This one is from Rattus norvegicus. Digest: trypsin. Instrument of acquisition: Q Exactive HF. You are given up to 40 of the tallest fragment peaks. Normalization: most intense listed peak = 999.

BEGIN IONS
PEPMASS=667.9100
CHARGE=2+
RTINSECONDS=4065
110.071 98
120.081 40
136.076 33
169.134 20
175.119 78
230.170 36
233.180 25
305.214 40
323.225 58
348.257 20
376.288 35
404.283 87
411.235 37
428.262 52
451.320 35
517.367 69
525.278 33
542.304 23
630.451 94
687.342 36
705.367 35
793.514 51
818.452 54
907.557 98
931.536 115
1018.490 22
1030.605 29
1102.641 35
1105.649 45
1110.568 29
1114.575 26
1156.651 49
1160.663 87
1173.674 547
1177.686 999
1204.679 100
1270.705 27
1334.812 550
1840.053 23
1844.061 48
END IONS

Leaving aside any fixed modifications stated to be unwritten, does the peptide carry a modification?
Yes, it is modified: a TMTpro tag on the N-terminus.

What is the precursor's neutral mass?
Neutral mass = 2 × (m/z − 1.00728) = 1333.805 Da.

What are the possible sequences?
1. (+304.21)-VIIYNPVGR (near certain, 99%)

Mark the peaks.
136.076 Imm-Y, 175.119 y1, 305.214 intact tag, 376.288 a1, 404.283 b1, 411.235 y4-17, 428.262 y4, 517.367 b2, 525.278 y5-17, 542.304 y5, 630.451 b3, 705.367 y6, 793.514 b4, 818.452 y7, 907.557 b5, 931.536 y8, 1334.812 precursor